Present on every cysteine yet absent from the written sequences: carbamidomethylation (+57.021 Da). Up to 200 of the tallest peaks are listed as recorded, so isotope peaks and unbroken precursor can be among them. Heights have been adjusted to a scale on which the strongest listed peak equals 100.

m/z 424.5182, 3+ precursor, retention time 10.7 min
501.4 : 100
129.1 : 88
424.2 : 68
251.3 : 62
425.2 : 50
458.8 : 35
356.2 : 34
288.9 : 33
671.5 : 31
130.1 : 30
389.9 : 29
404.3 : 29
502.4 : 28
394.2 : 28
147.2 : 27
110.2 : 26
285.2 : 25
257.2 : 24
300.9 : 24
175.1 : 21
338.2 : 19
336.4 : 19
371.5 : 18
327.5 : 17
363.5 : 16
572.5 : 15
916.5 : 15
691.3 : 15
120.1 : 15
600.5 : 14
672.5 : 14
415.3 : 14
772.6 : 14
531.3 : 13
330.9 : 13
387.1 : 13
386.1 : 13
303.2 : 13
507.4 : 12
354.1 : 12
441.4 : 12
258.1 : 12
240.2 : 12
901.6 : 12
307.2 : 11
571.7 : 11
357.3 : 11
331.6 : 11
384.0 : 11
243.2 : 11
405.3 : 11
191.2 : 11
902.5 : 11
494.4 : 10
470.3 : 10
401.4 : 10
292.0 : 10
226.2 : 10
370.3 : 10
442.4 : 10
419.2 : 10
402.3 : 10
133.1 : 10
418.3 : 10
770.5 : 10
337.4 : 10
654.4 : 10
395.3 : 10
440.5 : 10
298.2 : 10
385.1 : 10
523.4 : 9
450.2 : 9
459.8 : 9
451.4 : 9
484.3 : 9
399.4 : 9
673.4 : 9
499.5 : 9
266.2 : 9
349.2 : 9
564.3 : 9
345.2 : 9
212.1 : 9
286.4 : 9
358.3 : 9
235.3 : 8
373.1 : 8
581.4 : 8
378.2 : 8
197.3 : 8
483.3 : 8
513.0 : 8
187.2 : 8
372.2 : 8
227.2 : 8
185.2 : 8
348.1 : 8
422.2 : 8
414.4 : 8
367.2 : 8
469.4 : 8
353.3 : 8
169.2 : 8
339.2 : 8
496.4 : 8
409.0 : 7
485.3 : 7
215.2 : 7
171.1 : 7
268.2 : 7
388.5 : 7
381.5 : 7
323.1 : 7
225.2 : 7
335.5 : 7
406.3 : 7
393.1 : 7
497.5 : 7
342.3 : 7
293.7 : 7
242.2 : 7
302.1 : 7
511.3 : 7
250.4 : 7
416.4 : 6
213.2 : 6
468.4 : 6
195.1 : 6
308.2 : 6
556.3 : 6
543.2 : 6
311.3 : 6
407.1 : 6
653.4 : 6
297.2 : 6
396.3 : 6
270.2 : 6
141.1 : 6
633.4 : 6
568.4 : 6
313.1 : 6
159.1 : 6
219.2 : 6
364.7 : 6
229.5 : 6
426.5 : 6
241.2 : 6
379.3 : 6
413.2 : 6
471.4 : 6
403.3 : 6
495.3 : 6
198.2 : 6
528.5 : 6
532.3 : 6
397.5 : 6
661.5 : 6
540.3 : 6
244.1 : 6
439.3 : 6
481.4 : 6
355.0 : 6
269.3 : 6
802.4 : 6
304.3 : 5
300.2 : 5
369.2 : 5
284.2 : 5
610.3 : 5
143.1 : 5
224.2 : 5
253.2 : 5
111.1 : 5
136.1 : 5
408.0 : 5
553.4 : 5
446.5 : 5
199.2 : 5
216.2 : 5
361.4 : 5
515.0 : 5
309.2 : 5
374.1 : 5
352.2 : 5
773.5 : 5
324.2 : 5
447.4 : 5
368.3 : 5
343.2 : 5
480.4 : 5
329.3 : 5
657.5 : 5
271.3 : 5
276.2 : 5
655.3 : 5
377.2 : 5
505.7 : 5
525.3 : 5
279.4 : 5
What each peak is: 147.2 y1; 307.2 y2; 394.2 y3; 531.3 y4; 691.3 y5; 916.5 y7; 458.8 y7(2+); 494.4 y8(2+); 285.2 b2; 356.2 b3; 581.4 b5; 371.5 b6(2+); 483.3 b8(2+); 129.1 y1-H2O; 120.1 Imm-F; 357.3 b3 isotope; 395.3 y3 isotope; 532.3 y4 isotope
Call: HFAPQCHSCK
Conf.: confident
Chemical formula: C53H78N18O15S2 | Precursor error: -0.6 ppm | Bonds covered: 7 of 9 | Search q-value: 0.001 | Neutral mass: 1270.533 Da | Residues the ladder does not order: H1-F2, P4-Q5

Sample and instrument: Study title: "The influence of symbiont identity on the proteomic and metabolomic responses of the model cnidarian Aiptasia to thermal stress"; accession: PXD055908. The sample derives from Exaiptasia diaphana. Conditions of this sample: material: host tissue fraction (symbionts removed). Protein cleavage by trypsin. Measured on Orbitrap Fusion Lumos (HCD). Low-resolution MS/MS; allow 0.5 m/z on fragment masses.